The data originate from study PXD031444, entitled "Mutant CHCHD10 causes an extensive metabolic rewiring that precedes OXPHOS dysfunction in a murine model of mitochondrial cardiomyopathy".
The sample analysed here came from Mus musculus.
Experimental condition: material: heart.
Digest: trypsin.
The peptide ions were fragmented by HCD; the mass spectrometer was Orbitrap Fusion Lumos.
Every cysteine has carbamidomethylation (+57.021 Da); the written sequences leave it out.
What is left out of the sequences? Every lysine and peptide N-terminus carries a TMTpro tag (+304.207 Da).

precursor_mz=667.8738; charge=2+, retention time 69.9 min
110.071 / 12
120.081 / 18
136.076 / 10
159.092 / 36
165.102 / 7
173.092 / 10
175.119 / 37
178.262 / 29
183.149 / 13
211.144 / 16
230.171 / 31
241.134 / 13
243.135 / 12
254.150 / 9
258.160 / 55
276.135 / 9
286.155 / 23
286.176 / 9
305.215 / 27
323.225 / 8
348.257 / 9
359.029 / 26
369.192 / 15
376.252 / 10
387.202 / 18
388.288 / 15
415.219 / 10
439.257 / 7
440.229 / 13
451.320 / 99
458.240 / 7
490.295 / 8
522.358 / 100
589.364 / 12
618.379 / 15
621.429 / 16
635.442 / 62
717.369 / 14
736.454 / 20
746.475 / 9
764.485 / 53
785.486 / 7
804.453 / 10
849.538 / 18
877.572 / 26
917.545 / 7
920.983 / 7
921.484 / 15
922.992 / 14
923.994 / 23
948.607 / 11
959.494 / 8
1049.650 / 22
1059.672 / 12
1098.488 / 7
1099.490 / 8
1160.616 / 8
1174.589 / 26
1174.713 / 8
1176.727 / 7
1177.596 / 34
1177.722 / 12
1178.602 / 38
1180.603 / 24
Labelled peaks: {"y1": 175.119, "y6": 717.369, "y8": 959.494, "b1": 376.252, "b3": 618.379, "b4": 804.453, "b5": 917.545, "a1": 348.257, "Imm-W": 159.092, "whole tag": 305.215}
Sequences that fit:
- ALEWLGADR - highly likely
Chemical formula: C54[13C]7H96N14[15N]2O17; Monoisotopic mass: 1333.7315 Da; Error: +1.2 ppm; Matched intensity: 14%; Backbone bonds with an ion: 5 of 8; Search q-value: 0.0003; Species: Mus musculus; Precursor neutral mass: 1333.733 Da; Order taken from the database: L2-E3, G6-D8